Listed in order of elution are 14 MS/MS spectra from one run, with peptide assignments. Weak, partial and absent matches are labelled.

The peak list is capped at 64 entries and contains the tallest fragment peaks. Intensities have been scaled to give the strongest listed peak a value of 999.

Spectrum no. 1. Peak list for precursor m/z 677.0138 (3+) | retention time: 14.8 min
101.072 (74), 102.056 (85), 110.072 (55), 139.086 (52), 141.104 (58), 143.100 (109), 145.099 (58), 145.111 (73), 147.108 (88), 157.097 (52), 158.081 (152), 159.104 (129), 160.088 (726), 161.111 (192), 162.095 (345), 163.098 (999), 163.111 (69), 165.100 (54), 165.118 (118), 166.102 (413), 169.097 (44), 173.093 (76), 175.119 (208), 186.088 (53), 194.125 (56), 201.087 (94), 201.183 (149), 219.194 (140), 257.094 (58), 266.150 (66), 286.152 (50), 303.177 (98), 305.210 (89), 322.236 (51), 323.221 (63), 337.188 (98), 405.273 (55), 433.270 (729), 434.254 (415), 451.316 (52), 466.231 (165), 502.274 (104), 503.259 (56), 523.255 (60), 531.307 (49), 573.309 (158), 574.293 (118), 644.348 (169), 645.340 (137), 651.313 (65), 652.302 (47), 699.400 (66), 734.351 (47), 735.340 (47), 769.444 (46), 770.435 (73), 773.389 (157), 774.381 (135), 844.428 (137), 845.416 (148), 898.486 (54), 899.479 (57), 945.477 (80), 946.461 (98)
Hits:
1. [iTRAQ8plex]-Q[Deamidated]PPAAEGQTAEAAAQQR (90%)
Annotation:
175.12 → y1 +R
303.18 → y2 +Q
502.27 → y4 +AQ
573.31 → y5 +A
644.35 → y6 +A
773.39 → y7 +E
844.43 → y8 +A
945.48 → y9 +T
434.25 → b1 +[iTRAQ8plex]-Q[Deamidated]
531.31 → b2 +P
699.40 → b4 +PA
770.44 → b5 +A
899.48 → b6 +E
286.15 → y2-NH3
266.15 → int(PPA)
337.19 → int(PPAA)
466.23 → int(PPAAE)
523.26 → int(PPAAEG)
101.07 → imm Q
102.06 → imm E

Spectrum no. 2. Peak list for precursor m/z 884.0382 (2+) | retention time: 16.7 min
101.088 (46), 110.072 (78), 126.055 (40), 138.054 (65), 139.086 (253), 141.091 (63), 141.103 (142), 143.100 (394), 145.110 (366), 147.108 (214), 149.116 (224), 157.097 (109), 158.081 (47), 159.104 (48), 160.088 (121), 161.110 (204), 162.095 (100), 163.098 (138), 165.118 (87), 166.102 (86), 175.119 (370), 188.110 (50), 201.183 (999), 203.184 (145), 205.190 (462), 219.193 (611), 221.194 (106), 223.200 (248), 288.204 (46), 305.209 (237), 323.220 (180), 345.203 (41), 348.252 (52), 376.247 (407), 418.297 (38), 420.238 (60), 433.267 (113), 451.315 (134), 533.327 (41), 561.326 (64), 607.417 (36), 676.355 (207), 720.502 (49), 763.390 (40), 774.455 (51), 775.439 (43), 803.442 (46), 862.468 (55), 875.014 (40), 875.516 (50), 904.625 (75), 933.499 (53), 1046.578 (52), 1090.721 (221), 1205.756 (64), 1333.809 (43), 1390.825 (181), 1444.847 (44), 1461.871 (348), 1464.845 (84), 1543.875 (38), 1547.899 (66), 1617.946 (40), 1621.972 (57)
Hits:
1. [iTRAQ8plex]-AGQDSVAILK[iTRAQ8plex]R via the M+1 peak (99%)
Annotation:
175.12 → y1 +R
607.42 → y2 +K[iTRAQ8plex]
720.50 → y3 +L
904.63 → y5 +AI
1090.72 → y7 +SV
1205.76 → y8 +D
1333.81 → y9 +Q
1390.83 → y10 +G
376.25 → b1 +[iTRAQ8plex]-A
433.27 → b2 +G
561.33 → b3 +Q
676.36 → b4 +D
763.39 → b5 +S
862.47 → b6 +V
933.50 → b7 +A
1046.58 → b8 +I
348.25 → a1
533.33 → a3
875.01 → precursor-NH3²⁺
875.52 → precursor-NH3²⁺ M+1

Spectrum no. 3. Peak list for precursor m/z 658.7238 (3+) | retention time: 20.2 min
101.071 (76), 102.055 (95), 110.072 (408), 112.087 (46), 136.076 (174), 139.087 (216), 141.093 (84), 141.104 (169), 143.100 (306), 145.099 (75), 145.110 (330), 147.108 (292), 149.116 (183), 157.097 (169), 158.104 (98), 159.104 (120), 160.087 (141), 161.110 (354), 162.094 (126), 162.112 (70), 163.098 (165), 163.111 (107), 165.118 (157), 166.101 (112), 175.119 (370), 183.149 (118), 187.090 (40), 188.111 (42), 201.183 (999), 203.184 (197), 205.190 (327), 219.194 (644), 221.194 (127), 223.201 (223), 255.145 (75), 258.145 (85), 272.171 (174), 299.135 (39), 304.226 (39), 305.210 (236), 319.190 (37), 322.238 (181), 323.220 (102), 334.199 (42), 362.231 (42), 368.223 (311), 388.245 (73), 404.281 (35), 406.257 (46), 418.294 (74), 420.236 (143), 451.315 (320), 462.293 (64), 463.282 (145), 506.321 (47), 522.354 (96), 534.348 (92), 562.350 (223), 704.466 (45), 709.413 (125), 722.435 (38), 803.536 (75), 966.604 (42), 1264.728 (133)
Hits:
1. [iTRAQ8plex]-TGVFPSNYVK[iTRAQ8plex]PR via the M+1 peak (99%)
Annotation:
175.12 → y1 +R
272.17 → y2 +P
704.47 → y3 +K[iTRAQ8plex]
803.54 → y4 +V
966.60 → y5 +Y
1264.73 → y8 +PSN
406.26 → b1 +[iTRAQ8plex]-T
463.28 → b2 +G
562.35 → b3 +V
709.41 → b4 +F
255.15 → y2-NH3
534.35 → a3
112.09 → imm R-NH3
136.08 → imm Y
305.21 → whole tag

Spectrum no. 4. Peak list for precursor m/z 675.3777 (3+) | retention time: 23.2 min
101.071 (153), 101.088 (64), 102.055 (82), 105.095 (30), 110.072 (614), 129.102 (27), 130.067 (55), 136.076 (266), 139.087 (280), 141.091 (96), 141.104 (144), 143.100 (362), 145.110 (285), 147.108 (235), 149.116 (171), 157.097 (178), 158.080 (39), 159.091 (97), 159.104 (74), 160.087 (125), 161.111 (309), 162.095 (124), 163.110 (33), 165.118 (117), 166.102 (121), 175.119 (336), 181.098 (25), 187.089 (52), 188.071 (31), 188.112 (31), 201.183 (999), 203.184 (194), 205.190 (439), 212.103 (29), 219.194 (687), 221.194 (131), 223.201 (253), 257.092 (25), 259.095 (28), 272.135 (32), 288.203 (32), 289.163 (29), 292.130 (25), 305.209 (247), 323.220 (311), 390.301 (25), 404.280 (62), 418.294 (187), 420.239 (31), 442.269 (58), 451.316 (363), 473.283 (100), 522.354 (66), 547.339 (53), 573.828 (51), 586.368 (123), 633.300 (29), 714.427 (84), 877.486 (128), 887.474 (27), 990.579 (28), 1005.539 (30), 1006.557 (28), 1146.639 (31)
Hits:
1. [iTRAQ8plex]-REVESLQYQLAINR via the M+1 peak (85%)
Annotation:
175.12 → y1 +R
289.16 → y2 +N
473.28 → y4 +AI
586.37 → y5 +L
714.43 → y6 +Q
877.49 → y7 +Y
1005.54 → y8 +Q
1146.64 → b7
573.83 → b7²⁺
272.14 → y2-NH3
887.47 → b5-H2O
101.07 → imm Q
102.06 → imm E
136.08 → imm Y

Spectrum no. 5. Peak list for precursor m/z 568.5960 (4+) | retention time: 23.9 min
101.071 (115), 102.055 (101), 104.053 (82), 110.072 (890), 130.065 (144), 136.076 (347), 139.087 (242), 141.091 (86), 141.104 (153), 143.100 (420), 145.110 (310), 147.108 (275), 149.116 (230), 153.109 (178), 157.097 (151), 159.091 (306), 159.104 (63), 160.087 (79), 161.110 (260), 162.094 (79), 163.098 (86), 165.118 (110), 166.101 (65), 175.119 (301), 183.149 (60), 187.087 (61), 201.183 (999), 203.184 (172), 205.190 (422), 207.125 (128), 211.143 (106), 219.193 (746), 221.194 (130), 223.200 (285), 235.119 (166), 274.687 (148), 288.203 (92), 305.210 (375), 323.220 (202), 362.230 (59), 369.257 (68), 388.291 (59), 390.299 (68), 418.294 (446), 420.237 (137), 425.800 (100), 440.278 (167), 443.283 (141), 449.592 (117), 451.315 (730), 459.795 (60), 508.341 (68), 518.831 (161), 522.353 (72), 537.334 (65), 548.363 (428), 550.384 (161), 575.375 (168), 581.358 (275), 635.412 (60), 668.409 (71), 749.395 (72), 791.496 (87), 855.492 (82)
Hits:
1. [iTRAQ8plex]-K[iTRAQ8plex]LGELWATQSPK[iTRAQ8plex] via the M+1 peak (98%)
Annotation:
451.32 → y1 +K[iTRAQ8plex]
548.36 → y2 +P
274.69 → y2²⁺
369.26 → b1²⁺ +[iTRAQ8plex]-K[iTRAQ8plex]
425.80 → b2²⁺ +L
518.83 → b4²⁺ +GE
575.38 → b5²⁺ +L
668.41 → b6²⁺ +W
101.07 → imm Q
102.06 → imm E
159.09 → imm W
305.21 → whole tag

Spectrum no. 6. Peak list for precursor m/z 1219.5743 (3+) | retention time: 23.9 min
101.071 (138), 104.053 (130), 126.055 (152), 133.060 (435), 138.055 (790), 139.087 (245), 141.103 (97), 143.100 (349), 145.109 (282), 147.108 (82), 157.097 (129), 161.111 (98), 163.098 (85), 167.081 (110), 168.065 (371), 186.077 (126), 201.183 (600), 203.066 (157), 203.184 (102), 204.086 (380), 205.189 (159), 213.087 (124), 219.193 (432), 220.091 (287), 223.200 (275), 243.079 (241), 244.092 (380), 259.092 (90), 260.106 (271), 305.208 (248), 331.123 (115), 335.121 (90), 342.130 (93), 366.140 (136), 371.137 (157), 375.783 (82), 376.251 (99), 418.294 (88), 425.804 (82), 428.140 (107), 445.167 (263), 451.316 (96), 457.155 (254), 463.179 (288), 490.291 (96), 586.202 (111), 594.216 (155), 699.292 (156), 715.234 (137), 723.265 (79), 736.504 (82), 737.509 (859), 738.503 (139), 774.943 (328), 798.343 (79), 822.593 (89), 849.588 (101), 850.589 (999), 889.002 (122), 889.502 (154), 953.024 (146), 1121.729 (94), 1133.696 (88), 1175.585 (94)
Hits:
1. [iTRAQ8plex]-K[iTRAQ8plex]IPGEQTADVEQPDEDEEASGVEMQDSN via the M+1 peak (90%)
Annotation:
133.06 → y1 +N
220.09 → y2 +S
335.12 → y3 +D
463.18 → y4 +Q
594.22 → y5 +M
723.27 → y6 +E
737.51 → b1 +[iTRAQ8plex]-K[iTRAQ8plex]
850.59 → b2 +I
425.80 → b2²⁺
1133.70 → b5 +PGE
774.94 → b9²⁺
889.00 → b11²⁺ +VE
953.02 → b12²⁺ +Q
203.07 → y2-NH3
445.17 → y4-H2O
822.59 → a2
331.12 → int(QDS)
342.13 → int(PDE)
457.16 → int(PDED)
715.23 → int(PDEDEE)
101.07 → imm Q
104.05 → imm M
889.50 → b11²⁺ M+1

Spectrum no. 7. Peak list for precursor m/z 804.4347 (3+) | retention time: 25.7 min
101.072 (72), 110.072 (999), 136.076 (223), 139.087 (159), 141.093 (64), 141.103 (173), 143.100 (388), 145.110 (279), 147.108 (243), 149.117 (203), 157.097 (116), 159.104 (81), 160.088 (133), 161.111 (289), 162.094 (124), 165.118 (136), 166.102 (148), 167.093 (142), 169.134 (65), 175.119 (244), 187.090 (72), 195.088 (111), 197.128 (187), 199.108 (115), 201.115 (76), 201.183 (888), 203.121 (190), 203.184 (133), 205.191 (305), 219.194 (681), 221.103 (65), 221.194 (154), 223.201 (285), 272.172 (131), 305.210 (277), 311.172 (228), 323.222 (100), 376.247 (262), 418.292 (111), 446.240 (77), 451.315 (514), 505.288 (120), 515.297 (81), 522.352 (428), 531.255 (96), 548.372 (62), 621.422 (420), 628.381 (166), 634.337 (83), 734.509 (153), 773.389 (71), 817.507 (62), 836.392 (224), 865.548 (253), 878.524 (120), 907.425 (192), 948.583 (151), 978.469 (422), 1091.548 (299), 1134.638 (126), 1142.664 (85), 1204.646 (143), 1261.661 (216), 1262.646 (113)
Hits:
1. [iTRAQ8plex]-AEESDAALLGHM[Oxidation]MIVAK[iTRAQ8plex] via the M+1 peak (98%)
Annotation:
451.32 → y1 +K[iTRAQ8plex]
522.35 → y2 +A
621.42 → y3 +V
734.51 → y4 +I
865.55 → y5 +M
376.25 → b1 +[iTRAQ8plex]-A
505.29 → b2 +E
634.34 → b3 +E
836.39 → b5 +SD
907.43 → b6 +A
978.47 → b7 +A
1091.55 → b8 +L
1204.65 → b9 +L
1261.66 → b10 +G
773.39 → b12²⁺ +HM[Oxidation]
948.58 → y6-CH4SO
1142.66 → y8-CH4SO
110.07 → imm H
305.21 → whole tag

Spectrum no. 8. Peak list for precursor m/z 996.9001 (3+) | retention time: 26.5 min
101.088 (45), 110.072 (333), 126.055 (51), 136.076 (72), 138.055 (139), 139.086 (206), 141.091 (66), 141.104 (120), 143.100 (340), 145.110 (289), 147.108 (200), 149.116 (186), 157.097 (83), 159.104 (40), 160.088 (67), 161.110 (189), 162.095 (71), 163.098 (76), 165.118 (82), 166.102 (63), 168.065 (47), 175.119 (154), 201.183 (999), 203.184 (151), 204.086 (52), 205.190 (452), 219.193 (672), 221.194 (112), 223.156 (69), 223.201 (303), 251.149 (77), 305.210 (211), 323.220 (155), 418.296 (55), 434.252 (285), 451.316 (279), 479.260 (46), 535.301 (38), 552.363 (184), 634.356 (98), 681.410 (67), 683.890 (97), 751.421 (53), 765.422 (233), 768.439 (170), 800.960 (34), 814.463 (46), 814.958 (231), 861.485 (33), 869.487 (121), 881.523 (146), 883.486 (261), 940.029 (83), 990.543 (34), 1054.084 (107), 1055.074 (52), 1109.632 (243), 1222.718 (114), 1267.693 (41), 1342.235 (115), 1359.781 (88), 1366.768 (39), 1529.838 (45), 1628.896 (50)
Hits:
1. [iTRAQ8plex]-ETGNK[iTRAQ8plex]EVYVHILDLSETK[iTRAQ8plex] via the M+1 peak (99%)
Annotation:
451.32 → y1 +K[iTRAQ8plex]
552.36 → y2 +T
681.41 → y3 +E
768.44 → y4 +S
881.52 → y5 +L
1109.63 → y7 +LD
1222.72 → y8 +I
1359.78 → y9 +H
434.25 → b1 +[iTRAQ8plex]-E
535.30 → b2 +T
1267.69 → b6
634.36 → b6²⁺
1366.77 → b7 +V
683.89 → b7²⁺
1529.84 → b8 +Y
765.42 → b8²⁺
1628.90 → b9 +V
814.96 → b9²⁺
883.49 → b10²⁺ +H
940.03 → b11²⁺ +I
1054.08 → b13²⁺ +LD
751.42 → y4-NH3
479.26 → int(HILD)
110.07 → imm H
136.08 → imm Y
305.21 → whole tag

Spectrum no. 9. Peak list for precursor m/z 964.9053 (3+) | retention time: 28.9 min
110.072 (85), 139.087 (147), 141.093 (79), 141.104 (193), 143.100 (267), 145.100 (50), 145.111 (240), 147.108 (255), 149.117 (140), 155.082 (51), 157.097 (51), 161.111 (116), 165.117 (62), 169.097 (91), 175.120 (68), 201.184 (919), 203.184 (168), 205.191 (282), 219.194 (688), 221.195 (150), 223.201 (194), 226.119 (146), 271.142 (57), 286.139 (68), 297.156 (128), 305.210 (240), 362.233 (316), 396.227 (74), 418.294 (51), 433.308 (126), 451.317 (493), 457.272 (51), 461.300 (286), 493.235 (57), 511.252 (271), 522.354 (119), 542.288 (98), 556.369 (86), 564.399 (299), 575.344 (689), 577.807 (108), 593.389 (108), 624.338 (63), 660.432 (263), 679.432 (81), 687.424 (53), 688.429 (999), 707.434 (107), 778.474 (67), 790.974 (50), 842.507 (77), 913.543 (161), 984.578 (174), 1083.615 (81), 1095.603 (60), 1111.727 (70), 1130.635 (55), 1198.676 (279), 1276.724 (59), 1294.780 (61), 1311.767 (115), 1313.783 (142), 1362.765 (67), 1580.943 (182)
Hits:
1. [iTRAQ8plex]-GVNLPGAAVDLPAVSDK[iTRAQ8plex]DIK[iTRAQ8plex] via the M+1 peak (99%)
Annotation:
451.32 → y1 +K[iTRAQ8plex]
564.40 → y2 +I
679.43 → y3 +D
1111.73 → y4 +K[iTRAQ8plex]
556.37 → y4²⁺
1313.78 → y6 +SD
1580.94 → y9 +PAV
790.97 → y9²⁺
362.23 → b1 +[iTRAQ8plex]-G
461.30 → b2 +V
575.34 → b3 +N
688.43 → b4 +L
842.51 → b6 +PG
913.54 → b7 +A
984.58 → b8 +A
1198.68 → b10 +VD
1311.77 → b11 +L
433.31 → a2
660.43 → a4
141.10 → int(PA-CO)
155.08 → int(PG)
169.10 → int(PA)
226.12 → int(PGA)
286.14 → int(AVD)
297.16 → int(PGAA)
396.23 → int(PGAAV)
511.25 → int(PGAAVD)
305.21 → whole tag

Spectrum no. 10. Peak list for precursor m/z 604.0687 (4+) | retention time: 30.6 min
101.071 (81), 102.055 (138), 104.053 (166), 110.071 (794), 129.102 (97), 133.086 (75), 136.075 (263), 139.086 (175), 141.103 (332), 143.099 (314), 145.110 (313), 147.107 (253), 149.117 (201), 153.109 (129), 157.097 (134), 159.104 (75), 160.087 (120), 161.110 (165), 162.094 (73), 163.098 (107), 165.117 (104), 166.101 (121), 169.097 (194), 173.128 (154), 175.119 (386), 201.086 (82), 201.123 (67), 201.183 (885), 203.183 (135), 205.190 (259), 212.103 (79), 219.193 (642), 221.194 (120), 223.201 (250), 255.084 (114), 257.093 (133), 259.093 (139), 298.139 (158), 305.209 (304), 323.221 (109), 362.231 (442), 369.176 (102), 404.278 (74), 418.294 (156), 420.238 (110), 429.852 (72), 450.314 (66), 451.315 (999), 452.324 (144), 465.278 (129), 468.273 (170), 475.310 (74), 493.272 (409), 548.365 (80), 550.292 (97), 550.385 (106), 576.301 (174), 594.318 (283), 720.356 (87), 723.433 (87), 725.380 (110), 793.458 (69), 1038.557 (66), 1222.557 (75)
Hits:
1. [iTRAQ8plex]-GMTPAEAEMHFLENVK[iTRAQ8plex] via the M+1 peak (85%)
Annotation:
451.32 → y1 +K[iTRAQ8plex]
550.39 → y2 +V
793.46 → y4 +EN
362.23 → b1 +[iTRAQ8plex]-G
493.27 → b2 +M
594.32 → b3 +T
1222.56 → b9
576.30 → b3-H2O
465.28 → a2
298.14 → int(PAE)
369.18 → int(PAEA)
102.06 → imm E
104.05 → imm M
110.07 → imm H
305.21 → whole tag

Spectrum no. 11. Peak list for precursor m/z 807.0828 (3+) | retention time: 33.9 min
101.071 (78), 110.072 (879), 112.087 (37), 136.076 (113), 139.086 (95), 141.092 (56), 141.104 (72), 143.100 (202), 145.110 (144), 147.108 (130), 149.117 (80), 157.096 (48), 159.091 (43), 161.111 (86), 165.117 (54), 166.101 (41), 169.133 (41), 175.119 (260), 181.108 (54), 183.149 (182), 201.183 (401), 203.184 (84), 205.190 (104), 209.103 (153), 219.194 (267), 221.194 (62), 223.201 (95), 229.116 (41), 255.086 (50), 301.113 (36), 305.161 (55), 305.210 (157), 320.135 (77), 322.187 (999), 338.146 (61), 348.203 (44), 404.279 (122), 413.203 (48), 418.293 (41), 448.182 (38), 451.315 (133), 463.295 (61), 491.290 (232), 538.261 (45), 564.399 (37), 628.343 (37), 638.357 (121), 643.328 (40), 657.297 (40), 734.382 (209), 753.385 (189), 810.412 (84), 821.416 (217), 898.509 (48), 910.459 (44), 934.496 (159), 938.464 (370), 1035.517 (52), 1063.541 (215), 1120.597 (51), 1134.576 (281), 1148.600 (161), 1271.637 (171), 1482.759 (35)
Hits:
1. [iTRAQ8plex]-WFN[Deamidated]GQPIHAELSPVTDFR (99%)
Annotation:
175.12 → y1 +R
322.19 → y2 +F
538.26 → y4 +TD
734.38 → y6 +PV
821.42 → y7 +S
934.50 → y8 +L
1063.54 → y9 +E
1134.58 → y10 +A
1271.64 → y11 +H
491.29 → b1 +[iTRAQ8plex]-W
638.36 → b2 +F
753.39 → b3 +N[Deamidated]
810.41 → b4 +G
938.46 → b5 +Q
1035.52 → b6 +P
1148.60 → b7 +I
643.33 → b8²⁺ +H
305.16 → y2-NH3
463.30 → a1
181.11 → int(HA-CO)
209.10 → int(HA)
301.11 → int(N[Deamidated]GQ)
320.14 → int(HAE-H2O)
338.15 → int(HAE)
348.20 → int(PIH)
413.20 → int(PVTD)
448.18 → int(FN[Deamidated]GQ)
101.07 → imm Q
110.07 → imm H
112.09 → imm R-NH3
159.09 → imm W
305.21 → whole tag

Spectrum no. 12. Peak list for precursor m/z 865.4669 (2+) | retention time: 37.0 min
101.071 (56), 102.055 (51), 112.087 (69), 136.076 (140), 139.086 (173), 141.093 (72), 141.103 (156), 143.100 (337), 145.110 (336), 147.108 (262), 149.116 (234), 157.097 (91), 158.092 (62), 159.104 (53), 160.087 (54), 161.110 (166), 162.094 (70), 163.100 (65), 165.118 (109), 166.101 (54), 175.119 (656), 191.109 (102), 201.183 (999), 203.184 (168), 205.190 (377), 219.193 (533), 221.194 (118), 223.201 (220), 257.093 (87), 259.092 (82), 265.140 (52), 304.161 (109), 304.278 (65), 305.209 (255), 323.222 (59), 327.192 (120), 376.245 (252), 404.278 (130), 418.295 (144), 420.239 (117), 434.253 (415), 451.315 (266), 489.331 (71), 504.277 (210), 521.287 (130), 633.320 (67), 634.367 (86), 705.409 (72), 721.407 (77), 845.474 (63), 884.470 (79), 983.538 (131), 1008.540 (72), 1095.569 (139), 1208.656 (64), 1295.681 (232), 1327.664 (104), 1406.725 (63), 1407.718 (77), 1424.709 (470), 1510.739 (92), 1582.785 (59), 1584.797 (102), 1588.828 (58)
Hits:
1. [iTRAQ8plex]-ESLSYVIESLER via the M+1 peak (99%)
Annotation:
175.12 → y1 +R
304.16 → y2 +E
504.28 → y4 +SL
633.32 → y5 +E
845.47 → y7 +VI
1008.54 → y8 +Y
1095.57 → y9 +S
1208.66 → y10 +L
1295.68 → y11 +S
434.25 → b1 +[iTRAQ8plex]-E
521.29 → b2 +S
634.37 → b3 +L
721.41 → b4 +S
884.47 → b5 +Y
983.54 → b6 +V
158.09 → y1-NH3
102.06 → imm E
112.09 → imm R-NH3
136.08 → imm Y

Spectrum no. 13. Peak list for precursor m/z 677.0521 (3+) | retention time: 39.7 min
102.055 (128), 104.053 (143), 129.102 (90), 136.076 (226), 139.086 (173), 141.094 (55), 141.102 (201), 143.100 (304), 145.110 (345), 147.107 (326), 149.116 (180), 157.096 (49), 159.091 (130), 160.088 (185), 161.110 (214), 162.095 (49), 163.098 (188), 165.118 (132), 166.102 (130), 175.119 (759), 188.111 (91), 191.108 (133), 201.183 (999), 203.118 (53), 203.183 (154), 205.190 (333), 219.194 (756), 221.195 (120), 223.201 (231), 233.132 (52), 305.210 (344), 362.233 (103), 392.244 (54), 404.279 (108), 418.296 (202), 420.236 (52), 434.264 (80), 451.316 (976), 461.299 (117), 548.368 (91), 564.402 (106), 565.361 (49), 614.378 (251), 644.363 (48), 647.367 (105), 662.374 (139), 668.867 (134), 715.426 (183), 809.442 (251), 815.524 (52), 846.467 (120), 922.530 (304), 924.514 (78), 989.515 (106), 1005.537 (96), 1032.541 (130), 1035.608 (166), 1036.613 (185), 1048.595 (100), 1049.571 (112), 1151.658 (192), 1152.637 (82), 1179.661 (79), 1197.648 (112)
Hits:
1. [iTRAQ8plex]-GVNSFLLFMTYK[iTRAQ8plex] via the M+1 peak (99%)
Annotation:
451.32 → y1 +K[iTRAQ8plex]
614.38 → y2 +Y
715.43 → y3 +T
846.47 → y4 +M
362.23 → b1 +[iTRAQ8plex]-G
461.30 → b2 +V
662.37 → b4 +NS
809.44 → b5 +F
922.53 → b6 +L
1035.61 → b7 +L
644.36 → b4-H2O
104.05 → imm M
136.08 → imm Y
305.21 → whole tag
1036.61 → b7 M+1

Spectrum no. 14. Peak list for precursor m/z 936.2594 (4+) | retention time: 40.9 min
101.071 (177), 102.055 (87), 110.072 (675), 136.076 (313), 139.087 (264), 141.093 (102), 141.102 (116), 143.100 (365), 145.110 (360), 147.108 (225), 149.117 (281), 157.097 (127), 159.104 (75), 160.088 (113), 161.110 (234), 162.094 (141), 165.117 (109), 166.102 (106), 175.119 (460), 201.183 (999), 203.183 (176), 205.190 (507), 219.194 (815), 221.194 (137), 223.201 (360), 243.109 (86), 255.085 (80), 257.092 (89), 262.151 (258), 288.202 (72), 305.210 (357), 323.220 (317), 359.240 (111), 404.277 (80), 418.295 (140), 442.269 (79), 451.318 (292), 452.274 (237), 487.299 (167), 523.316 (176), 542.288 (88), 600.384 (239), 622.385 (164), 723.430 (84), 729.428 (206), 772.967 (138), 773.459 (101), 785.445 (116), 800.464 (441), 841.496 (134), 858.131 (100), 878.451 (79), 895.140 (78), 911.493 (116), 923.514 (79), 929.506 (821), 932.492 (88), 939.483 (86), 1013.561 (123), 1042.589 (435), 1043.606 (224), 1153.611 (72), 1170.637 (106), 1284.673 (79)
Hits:
1. [iTRAQ8plex]-FAVYIDK[iTRAQ8plex]VHYLEQQNNQIEAEIQALR via the M+1 peak (70%)
2. [iTRAQ8plex]-FAVYIDK[iTRAQ8plex]VHYLEQQN[Deamidated]NQIEAEIQALR (15%)
3. [iTRAQ8plex]-FAVYIDK[iTRAQ8plex]VHYLEQQNN[Deamidated]QIEAEIQALR (5%)
Deamidation and a 13C precursor both add about 1 Da.
Annotation (top candidate):
175.12 → y1 +R
288.20 → y2 +L
359.24 → y3 +A
487.30 → y4 +Q
600.38 → y5 +I
729.43 → y6 +E
800.46 → y7 +A
929.51 → y8 +E
1042.59 → y9 +I
1170.64 → y10 +Q
1284.67 → y11 +N
452.27 → b1 +[iTRAQ8plex]-F
523.32 → b2 +A
622.39 → b3 +V
785.45 → b4 +Y
1013.56 → b6 +ID
723.43 → b7²⁺ +K[iTRAQ8plex]
772.97 → b8²⁺ +V
841.50 → b9²⁺ +H
911.49 → y8-H2O
1153.61 → y10-NH3
101.07 → imm Q
102.06 → imm E
110.07 → imm H
136.08 → imm Y
305.21 → whole tag

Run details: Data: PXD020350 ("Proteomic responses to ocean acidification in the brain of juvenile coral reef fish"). Sampled organism(s): Acanthochromis polyacanthus. The study examines how elevated CO2 (short-term, long-term developmental and inter-generational exposure) affects the brain proteome of 5-week-old juvenile spiny damselfish whose parents were either behaviourally sensitive or tolerant to elevated CO2. Pools of three brains per treatment and parental phenotype were labelled with iTRAQ 8-plex, giving two experiments (two family lines) each mixing four CO2 treatments for two parental phenotypes. Sample details: material: whole brain; time: juvenile, 5 weeks old; extract: protein, tryptic peptides, SCX fractionated; mixed channels: control and elevated CO2 (short-term, long-term, inter-generational) for sensitive and tolerant parental phenotypes. Digestion of the proteins employed trypsin. The instrument used was Q Exactive HF.